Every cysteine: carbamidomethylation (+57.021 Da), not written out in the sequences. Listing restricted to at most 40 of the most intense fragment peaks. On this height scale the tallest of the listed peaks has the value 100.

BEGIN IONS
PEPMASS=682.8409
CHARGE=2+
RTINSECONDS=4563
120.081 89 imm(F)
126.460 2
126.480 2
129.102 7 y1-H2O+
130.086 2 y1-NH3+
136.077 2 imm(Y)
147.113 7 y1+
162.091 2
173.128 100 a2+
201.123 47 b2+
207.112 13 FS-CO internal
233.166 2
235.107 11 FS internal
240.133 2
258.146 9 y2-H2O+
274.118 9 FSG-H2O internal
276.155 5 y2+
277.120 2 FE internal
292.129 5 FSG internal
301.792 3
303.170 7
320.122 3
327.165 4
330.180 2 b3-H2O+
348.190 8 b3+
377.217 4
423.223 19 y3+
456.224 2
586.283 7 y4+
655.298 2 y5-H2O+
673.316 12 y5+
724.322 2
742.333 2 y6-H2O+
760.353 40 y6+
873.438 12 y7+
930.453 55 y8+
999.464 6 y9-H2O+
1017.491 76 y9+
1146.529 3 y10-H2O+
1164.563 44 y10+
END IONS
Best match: SLFSGLSSYFEK (99%)
Monoisotopic mass: 1363.6660 Da | Mass error: +0.9 ppm | Cleavages seen: 10 of 11 | Protein match: RRM domain-containing protein (SMACR_00702, A0A8S8ZWS9) | Organism: Sordaria macrospora | Precursor neutral mass: 1363.667 Da | Termini: one end was not made by the enzyme | Residues whose order the peaks leave open: S1-L2

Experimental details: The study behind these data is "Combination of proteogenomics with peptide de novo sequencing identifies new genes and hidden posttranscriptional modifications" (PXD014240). The sample originates from Sordaria macrospora. Proteins were proteolysed with trypsin.